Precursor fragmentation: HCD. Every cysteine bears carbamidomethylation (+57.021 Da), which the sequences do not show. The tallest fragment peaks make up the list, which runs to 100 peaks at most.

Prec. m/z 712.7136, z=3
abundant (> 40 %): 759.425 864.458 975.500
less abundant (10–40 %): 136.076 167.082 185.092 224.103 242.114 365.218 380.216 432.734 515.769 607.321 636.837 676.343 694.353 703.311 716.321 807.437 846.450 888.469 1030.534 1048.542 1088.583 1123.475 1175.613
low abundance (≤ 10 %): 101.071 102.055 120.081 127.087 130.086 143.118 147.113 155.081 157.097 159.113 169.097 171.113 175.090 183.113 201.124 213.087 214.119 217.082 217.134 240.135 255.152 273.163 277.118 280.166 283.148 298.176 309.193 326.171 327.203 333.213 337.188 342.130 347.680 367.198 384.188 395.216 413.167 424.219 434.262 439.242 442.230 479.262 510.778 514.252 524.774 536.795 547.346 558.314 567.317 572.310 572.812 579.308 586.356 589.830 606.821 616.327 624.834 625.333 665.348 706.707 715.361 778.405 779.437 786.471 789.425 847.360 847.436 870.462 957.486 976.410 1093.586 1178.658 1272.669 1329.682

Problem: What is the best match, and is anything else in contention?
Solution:
1. PPAVNGASLGPSISEPDLTSVK: 99%

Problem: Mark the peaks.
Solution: immonium E = 102.055, GP-CO internal = 127.087, y1-NH3 = 130.086, AV-CO internal = 143.118, y1 = 147.113, GP internal = 155.081, PS-CO internal = 157.097, PS-H2O internal = 167.082, PA internal = 169.097, AV internal = 171.113, SL-H2O internal = 183.113, PS internal = 185.092, SL internal = 201.124, PD internal = 213.087, VN internal = 214.119, SE internal = 217.082, GPS-H2O internal = 224.103, GPS internal = 242.114, PSI-H2O internal = 280.166, PSI internal = 298.176, PDL internal = 326.171, y3 = 333.213, EPD internal = 342.130, b4 = 365.218, y7 2+ = 380.216, y4 = 434.262, b5 = 479.262, PSISE internal = 514.252, y5 = 547.346, y11-H2O 2+ = 579.308, b7 = 607.321, y12 2+ = 636.837, y13 2+ = 665.348, b8-H2O = 676.343, b8 = 694.353, parent-H2O 3+ = 706.707, y7 = 759.425, a9 = 779.437, b9-H2O = 789.425, b9 = 807.437, b10-H2O = 846.450, b10-NH3 = 847.436, b10 = 864.458, y8-H2O = 870.462, y8 = 888.469, y9-H2O = 957.486, y9 = 975.500, b12-H2O = 1030.534, b12 = 1048.542, y10 = 1088.583, y11 = 1175.613, y12 = 1272.669, y13 = 1329.682